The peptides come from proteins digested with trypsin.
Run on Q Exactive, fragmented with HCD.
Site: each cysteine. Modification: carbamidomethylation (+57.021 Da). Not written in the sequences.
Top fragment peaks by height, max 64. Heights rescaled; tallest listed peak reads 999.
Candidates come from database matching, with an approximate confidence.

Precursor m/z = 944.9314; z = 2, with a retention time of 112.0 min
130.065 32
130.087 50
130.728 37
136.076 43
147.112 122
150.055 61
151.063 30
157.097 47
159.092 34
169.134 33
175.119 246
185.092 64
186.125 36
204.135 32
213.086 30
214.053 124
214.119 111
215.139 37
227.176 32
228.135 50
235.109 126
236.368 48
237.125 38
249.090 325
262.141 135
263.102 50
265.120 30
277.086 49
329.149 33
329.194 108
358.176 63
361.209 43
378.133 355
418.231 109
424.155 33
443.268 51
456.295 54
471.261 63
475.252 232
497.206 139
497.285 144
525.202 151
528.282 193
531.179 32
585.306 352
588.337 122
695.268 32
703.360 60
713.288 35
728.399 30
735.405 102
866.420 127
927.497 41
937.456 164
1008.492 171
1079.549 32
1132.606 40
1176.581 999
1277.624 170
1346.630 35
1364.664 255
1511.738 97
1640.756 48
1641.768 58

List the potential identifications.
1. TM[Oxidation]EFSTPAAAYCSPLAR: 99%

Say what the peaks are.
immonium Y	136.076
y1	175.119
b2-CH4SO	185.092
AAA internal	214.119
FS internal	235.109
b2	249.090
M[Oxidation]E internal	277.086
b3	378.133
M[Oxidation]EF internal	424.155
y4	456.295
a4	497.206
b4	525.202
b6-H2O	695.268
y6	703.360
b6	713.288
y7	866.420
y8	937.456
y9	1008.492
y11	1176.581
y12	1277.624
y13	1364.664
y14	1511.738
y15	1640.756
y15 iso1	1641.768

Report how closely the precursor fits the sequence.
The m/z calculates to 944.9320, so the error is -0.7 ppm.

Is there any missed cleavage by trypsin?
Missed sites: 0.